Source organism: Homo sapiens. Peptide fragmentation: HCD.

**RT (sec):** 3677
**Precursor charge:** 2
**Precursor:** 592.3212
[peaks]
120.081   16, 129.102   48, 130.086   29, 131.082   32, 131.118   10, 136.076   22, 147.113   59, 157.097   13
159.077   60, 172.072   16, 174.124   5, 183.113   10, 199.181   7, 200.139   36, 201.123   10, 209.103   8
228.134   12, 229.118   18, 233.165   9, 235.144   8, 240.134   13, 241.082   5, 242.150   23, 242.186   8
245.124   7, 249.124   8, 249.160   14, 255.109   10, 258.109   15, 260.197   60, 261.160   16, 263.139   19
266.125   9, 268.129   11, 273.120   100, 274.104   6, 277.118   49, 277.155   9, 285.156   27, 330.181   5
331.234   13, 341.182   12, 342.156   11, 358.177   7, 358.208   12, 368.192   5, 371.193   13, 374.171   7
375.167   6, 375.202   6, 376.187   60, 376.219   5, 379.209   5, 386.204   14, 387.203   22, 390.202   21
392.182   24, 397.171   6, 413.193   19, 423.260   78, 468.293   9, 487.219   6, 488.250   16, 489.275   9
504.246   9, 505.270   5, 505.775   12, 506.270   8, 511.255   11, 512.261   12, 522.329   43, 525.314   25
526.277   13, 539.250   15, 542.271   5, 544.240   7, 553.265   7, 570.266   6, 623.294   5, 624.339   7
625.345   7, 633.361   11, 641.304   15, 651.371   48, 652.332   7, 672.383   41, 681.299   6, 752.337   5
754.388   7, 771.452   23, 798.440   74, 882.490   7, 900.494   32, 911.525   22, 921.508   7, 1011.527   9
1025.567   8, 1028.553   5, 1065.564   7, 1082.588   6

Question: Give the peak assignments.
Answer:
| m/z | ion |
|---|---|
| 147.113 | y1+ |
| 260.197 | y2+ |
| 423.260 | y3+ |
| 522.329 | y4+ |
| 651.371 | y5+ |
| 798.440 | y6+ |
| 911.525 | y7+ |
| 1025.567 | y8+ |
| 1082.588 | y9+ |
| 159.077 | b2+ |
| 273.120 | b3+ |
| 386.204 | b4+ |
| 129.102 | y1-H2O+ |
| 130.086 | y1-NH3+ |
| 242.186 | y2-H2O+ |
| 633.361 | y5-H2O+ |
| 1065.564 | y9-NH3+ |
| 255.109 | b3-H2O+ |
| 368.192 | b4-H2O+ |
| 131.082 | a2+ |
| 245.124 | a3+ |
| 358.208 | a4+ |
| 172.072 | int(GN) |
| 200.139 | int(NL-CO) |
| 201.123 | int(EV-CO) |
| 228.134 | int(NL) |
| 229.118 | int(EV) |
| 233.165 | int(LF-CO) |
| 235.144 | int(VY-CO) |
| 249.124 | int(FE-CO) |
| 249.160 | int(YL-CO) |
| 261.160 | int(LF) |
| 263.139 | int(VY) |
| 277.118 | int(FE) |
| 277.155 | int(YL) |
| 285.156 | int(GNL) |
| 358.177 | int(FEV-H2O) |
| 374.171 | int(EVY-H2O) |
| 375.202 | int(NLF) |
| 376.187 | int(FEV) |
| 390.202 | int(LFE) |
| 392.182 | int(EVY) |
| 504.246 | int(NLFE) |
| 539.250 | int(FEVY) |
| 120.081 | immonium F |
| 136.076 | immonium Y |

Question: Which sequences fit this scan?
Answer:
- TGNLFEVYLK	99%

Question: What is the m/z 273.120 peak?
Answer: m/z: 273.120 | Ion: b3+ | Description: the first 3 residues (TGN), charge 1+